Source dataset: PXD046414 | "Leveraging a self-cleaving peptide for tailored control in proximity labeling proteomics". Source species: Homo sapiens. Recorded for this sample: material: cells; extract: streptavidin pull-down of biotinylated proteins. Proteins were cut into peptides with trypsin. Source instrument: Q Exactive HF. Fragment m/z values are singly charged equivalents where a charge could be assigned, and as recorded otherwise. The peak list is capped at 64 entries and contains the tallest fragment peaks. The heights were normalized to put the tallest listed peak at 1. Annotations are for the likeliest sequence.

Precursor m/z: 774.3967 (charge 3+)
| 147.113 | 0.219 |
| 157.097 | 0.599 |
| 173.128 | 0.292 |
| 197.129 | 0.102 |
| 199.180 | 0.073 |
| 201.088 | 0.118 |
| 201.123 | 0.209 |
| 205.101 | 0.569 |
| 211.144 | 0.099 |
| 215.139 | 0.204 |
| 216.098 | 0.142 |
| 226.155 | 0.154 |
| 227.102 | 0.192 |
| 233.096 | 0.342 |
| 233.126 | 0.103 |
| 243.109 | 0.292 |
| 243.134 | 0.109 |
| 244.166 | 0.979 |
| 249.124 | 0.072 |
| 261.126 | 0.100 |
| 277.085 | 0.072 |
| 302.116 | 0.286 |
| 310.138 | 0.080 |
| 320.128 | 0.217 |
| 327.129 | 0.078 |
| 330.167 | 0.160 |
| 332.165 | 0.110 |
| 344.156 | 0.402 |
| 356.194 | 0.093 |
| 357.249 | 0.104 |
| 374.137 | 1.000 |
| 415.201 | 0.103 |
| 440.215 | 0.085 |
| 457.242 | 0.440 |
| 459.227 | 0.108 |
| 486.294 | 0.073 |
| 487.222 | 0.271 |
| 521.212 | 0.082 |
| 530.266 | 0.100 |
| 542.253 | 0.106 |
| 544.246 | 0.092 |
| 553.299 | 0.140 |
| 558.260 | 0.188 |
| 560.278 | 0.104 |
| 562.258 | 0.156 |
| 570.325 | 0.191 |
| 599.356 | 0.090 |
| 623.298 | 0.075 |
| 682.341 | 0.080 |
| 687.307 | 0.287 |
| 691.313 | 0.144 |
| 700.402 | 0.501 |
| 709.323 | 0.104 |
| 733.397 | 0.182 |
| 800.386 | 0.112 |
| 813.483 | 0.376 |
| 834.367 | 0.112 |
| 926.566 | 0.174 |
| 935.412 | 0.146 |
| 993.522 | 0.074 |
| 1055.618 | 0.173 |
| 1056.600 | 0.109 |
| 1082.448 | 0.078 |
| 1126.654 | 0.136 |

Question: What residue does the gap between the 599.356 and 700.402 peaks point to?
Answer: The distance between the peaks is 101.046, which fits the residue mass of threonine (T), 101.048.

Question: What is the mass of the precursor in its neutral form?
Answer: 2320.168 Da, where the mass equals 3 times (m/z − 1.00728).

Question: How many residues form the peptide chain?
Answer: The peptide has 20 residues.

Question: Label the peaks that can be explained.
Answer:
147.113 → y1
244.166 → y2
357.249 → y3
599.356 → y5
700.402 → y6
813.483 → y7
926.566 → y8
1055.618 → y9
1126.654 → y10
233.096 → b2
320.128 → b3
562.258 → b5
709.323 → b6
935.412 → b8
1082.448 → b9
226.155 → y2-H2O
302.116 → b3-H2O
415.201 → b4-H2O
544.246 → b5-H2O
691.313 → b6-H2O
205.101 → a2
330.167 → int SIE
332.165 → int MSI
344.156 → int TNQ
356.194 → int NQI
374.137 → int PEM(+15.99)
457.242 → int ITNQ
487.222 → int PEM(+15.99)L
558.260 → int PEM(+15.99)LA
687.307 → int PEM(+15.99)LAE

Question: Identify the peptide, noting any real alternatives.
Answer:
1) TMSIEFPEM(+15.99)LAEIITNQIPK 0.99

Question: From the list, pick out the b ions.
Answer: b2, b3, b5, b6, b8 and b9.